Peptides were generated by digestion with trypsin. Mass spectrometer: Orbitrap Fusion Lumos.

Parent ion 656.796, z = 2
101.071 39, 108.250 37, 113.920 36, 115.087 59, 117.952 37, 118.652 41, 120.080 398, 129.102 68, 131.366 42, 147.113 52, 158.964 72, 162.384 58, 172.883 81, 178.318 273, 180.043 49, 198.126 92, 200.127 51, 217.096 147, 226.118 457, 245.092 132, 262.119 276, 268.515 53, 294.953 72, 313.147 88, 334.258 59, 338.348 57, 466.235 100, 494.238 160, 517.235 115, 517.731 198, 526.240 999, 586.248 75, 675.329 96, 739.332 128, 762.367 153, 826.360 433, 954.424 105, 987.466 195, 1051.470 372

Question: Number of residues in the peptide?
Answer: It has 12 residues.

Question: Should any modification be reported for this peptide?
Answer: Yes, this peptide has oxidation on M10.

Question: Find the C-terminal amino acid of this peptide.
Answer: Lysine (K).

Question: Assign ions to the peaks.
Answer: 101.071 -> immonium Q, 120.080 -> immonium F, 129.102 -> y1-H2O, 147.113 -> y1, 198.126 -> internal PQ-CO, 226.118 -> internal PQ, 245.092 -> b2-NH3, 262.119 -> b2, 466.235 -> y4, 494.238 -> y10-CH4SO 2+, 517.235 -> y10-H2O 2+, 517.731 -> y10-NH3 2+, 526.240 -> y10 2+, 586.248 -> internal PQSGTD, 675.329 -> y7-CH4SO, 739.332 -> y7, 762.367 -> y8-CH4SO, 826.360 -> y8, 954.424 -> y9, 1051.470 -> y10

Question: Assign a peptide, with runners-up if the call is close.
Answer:
  FNPQSGTDTM[Oxidation]AK, almost certain, 99%

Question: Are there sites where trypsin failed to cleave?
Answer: Count: 0.

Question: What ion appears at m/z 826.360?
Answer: It is y8 at m/z 826.360: the last 8 residues (SGTDTMAK), charge 1+.

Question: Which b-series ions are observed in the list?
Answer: b2.

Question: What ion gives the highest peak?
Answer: m/z: 526.240 | Ion: y10 2+ | Description: the last 10 residues (PQSGTDTMAK), charge 2+